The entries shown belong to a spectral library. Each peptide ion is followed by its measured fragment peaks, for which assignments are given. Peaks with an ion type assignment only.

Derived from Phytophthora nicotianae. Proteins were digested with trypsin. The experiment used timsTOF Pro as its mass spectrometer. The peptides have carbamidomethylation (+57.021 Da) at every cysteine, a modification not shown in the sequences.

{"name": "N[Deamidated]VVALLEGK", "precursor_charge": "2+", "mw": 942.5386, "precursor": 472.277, "peak_list": [[315.169, 3, "y3-H2O"], [333.178, 6, "y3"], [385.210, 3, "b4"], [397.281, 1, "internal-VALL"], [427.260, 3, "internal-ALLE"], [446.262, 14, "y4"], [498.299, 2, "b5"], [559.349, 29, "y5"], [630.383, 82, "y6"], [711.448, 2, "y7-H2O"], [729.454, 100, "y7"]]}
P(correct): 98%

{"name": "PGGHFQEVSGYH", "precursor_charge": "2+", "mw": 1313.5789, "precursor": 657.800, "peak_list": [[463.202, 1, "y4"], [496.231, 1, "b5"], [624.286, 2, "b6"], [648.793, 2, "precursor-H2O²⁺"], [649.293, 6, "precursor-NH3²⁺"], [691.301, 1, "y6"], [819.362, 2, "y7"], [852.404, 1, "b8"], [966.432, 3, "y8"], [996.456, 1, "b10"], [1159.522, 5, "b11"], [1217.536, 4, "y11"], [1314.593, 100, "precursor"]]}
P(correct): 99%

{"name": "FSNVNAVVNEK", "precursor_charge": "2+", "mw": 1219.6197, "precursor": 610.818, "peak_list": [[321.158, 3, "a3"], [331.138, 8, "b3-H2O"], [390.200, 15, "y3"], [448.220, 8, "b4"], [489.271, 16, "y4"], [537.286, 4, "y10²⁺"], [588.337, 16, "y5"], [633.302, 3, "b6"], [659.375, 29, "y6"], [732.373, 3, "b7"], [773.418, 100, "y7"], [872.487, 33, "y8"], [986.532, 34, "y9"], [1056.546, 12, "y10-NH3"], [1073.567, 15, "y10"]]}
P(correct): 99%